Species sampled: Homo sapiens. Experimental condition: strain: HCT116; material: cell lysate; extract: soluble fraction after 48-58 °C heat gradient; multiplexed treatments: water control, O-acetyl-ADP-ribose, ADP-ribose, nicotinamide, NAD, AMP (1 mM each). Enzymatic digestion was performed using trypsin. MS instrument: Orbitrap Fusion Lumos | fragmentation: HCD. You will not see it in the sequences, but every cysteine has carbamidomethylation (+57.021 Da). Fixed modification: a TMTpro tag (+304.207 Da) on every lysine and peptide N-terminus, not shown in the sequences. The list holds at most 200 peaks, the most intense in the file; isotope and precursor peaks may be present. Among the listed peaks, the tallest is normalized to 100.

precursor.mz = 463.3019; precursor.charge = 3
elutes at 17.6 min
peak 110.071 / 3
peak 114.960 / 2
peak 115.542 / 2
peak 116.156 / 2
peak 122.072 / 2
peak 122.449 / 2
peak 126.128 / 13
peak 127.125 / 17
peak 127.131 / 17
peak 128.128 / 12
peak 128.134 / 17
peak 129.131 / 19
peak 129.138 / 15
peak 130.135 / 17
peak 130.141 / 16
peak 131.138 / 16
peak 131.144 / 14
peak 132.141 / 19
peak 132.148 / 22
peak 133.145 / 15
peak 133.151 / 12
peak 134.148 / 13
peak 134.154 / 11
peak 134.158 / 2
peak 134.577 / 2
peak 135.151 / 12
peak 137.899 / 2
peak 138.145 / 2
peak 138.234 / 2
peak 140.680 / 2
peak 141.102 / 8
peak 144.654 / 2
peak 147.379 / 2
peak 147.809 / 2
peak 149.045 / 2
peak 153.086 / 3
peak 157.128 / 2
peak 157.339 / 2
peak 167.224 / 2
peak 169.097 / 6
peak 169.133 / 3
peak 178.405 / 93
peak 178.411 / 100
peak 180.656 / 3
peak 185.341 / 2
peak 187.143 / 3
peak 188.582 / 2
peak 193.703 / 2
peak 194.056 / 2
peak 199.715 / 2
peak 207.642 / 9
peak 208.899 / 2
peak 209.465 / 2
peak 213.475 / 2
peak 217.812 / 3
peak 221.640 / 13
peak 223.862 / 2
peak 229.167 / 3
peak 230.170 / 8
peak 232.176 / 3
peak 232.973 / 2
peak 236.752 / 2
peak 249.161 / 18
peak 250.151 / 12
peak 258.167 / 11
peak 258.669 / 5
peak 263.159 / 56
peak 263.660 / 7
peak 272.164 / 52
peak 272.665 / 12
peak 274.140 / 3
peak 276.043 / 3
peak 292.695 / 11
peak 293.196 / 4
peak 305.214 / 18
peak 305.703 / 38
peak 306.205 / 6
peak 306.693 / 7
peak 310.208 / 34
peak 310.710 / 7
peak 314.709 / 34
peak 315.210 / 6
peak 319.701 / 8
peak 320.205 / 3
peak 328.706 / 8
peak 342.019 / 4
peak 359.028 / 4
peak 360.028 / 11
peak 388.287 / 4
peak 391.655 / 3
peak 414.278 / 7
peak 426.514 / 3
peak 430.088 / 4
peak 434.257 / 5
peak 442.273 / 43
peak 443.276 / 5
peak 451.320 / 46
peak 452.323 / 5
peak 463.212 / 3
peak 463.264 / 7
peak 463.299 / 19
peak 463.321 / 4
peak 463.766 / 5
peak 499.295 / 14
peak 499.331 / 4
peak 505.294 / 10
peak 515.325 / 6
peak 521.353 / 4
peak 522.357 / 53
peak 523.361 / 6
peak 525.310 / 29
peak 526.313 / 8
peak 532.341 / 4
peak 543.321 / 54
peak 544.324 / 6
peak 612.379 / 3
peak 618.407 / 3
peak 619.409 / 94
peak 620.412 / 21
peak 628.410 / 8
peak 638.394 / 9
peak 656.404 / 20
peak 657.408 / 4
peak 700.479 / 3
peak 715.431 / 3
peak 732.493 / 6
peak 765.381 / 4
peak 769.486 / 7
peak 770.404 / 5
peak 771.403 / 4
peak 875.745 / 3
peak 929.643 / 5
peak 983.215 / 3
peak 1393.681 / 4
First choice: HTIIPAK
Posterior probability: 0.99
PTMs: only the fixed ones; Chemical formula: C52[13C]14H112N12[15N]4O15; Precursor mass error: -0.4 ppm; Intensity explained: 63%; Protein match: Myoferlin (MYOF, Q9NZM1); Protein's organism: Homo sapiens; Stretches of unproven order: none
Fragment matches: 619.409 = y3; 263.159 = b2-H2O^2+; 543.321 = b2; 522.357 = y2; 272.164 = b2^2+; 451.320 = y1; 442.273 = b1; 310.208 = y3^2+; 525.310 = b2-H2O; 132.148 = reporter; 620.412 = y3 isotope; 656.404 = b3; 463.299 = prec^3+; 132.141 = reporter; 129.131 = reporter; 305.214 = tag ion; 128.134 = reporter; 127.131 = reporter; 127.125 = reporter; 130.135 = reporter; 131.138 = reporter; 130.141 = reporter; 133.145 = reporter; 129.138 = reporter; 131.144 = reporter; 126.128 = reporter; 134.148 = reporter; 221.640 = b1^2+; 133.151 = reporter; 128.128 = reporter; 272.665 = b2^2+ isotope; 135.151 = reporter; 134.154 = reporter; 638.394 = b3-H2O; 328.706 = b3^2+; 319.701 = b3-H2O^2+; 141.102 = int(PA-CO); 628.410 = a3; 526.313 = b2-H2O isotope; 769.486 = b4; 263.660 = b2-H2O^2+ isotope; 310.710 = y3^2+ isotope; 414.278 = a1; 544.324 = b2 isotope; 169.097 = int(PA); 523.361 = y2 isotope; 515.325 = a2; 732.493 = y4; 443.276 = b1 isotope; 452.323 = y1 isotope; 657.408 = b3 isotope; 110.071 = immonium H; 320.205 = b3-H2O^2+ isotope; 134.158 = reporter